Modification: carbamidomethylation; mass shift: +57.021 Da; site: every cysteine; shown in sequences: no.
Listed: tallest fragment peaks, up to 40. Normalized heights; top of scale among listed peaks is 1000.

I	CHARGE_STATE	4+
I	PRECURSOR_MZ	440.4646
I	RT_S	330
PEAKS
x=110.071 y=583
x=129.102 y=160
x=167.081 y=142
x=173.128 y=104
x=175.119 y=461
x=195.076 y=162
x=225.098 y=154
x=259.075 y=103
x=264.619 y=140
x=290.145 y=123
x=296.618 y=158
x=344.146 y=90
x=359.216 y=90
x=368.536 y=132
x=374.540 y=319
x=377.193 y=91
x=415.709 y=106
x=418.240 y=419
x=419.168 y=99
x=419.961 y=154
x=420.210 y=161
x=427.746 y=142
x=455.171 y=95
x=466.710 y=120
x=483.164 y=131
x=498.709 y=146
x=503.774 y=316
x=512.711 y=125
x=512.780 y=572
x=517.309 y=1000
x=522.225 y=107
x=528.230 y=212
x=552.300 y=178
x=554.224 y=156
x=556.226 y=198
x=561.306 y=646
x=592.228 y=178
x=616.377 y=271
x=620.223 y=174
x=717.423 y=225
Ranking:
1) EM(+15.99)SHHPP(+15.99)GHTVVKDR (fair, 70%)
2) anything else (speculative, 30%)
Measured neutral mass: 1757.829 Da
Fragment matches:
m/z 175.119: y1+
m/z 290.145: y2+
m/z 418.240: y3+
m/z 517.309: y4+
m/z 616.377: y5+
m/z 717.423: y6+
m/z 359.216: y6++
m/z 427.746: y7++
m/z 512.780: y9++
m/z 561.306: y10++
m/z 374.540: y10+++
m/z 503.774: y9-H2O++
m/z 552.300: y10-H2O++
m/z 259.075: b2-H2O+
m/z 483.164: b4-H2O+
m/z 620.223: b5-H2O+
m/z 512.711: b9-H2O++
m/z 225.098: SH internal
m/z 110.071: Imm-H

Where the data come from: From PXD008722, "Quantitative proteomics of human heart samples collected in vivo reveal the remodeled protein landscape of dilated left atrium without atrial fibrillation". The sample comes from Homo sapiens. The sample: material: right atrium biopsy; clinical group: mitral valve regurgitation; fraction: 10. The proteins underwent trypsin digestion. Instrument: Q Exactive; fragmentation: HCD.